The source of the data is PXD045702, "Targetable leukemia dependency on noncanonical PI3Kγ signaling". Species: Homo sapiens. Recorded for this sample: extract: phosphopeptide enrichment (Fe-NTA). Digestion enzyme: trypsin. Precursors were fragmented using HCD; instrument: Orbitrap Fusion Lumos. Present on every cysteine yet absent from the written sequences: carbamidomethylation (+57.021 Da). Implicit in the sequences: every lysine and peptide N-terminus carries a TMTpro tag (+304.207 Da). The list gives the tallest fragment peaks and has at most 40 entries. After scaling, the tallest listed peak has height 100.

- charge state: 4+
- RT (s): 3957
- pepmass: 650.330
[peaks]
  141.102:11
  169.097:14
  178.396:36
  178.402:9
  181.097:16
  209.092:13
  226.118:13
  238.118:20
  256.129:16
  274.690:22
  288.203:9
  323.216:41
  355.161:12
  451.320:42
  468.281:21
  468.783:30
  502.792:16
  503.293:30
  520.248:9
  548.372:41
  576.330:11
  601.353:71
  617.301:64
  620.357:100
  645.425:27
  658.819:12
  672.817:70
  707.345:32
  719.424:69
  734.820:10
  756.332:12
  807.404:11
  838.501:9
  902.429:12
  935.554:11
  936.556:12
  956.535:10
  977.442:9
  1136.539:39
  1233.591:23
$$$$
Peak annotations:
  288.203 y2
  902.429 y7
  520.248 y8²⁺
  1136.539 y9
  1233.591 y10
  617.301 y10²⁺
  756.332 y12²⁺
  620.357 b3
  719.424 b4
  658.819 y11-H3PO4²⁺
  707.345 y12-H3PO4²⁺
  807.404 y14-H3PO4²⁺
  956.535 b7-H2O
  238.118 internal-PAS-H2O
  256.129 internal-PAS
Peptide: TVDVPASLPT[Phospho]PPHNNQEELR
Certainty: confident, 99%
Modifications: phosphorylation on T10
Monoisotopic mass: 2597.2811 Da
Matched intensity: 42%
Backbone bonds with an ion: 8 of 19
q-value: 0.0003
Measured neutral mass: 2597.291 Da
Residues whose order the peaks leave open: T1-D3, P5-L8, P9-T10, N14-E18, L19-R20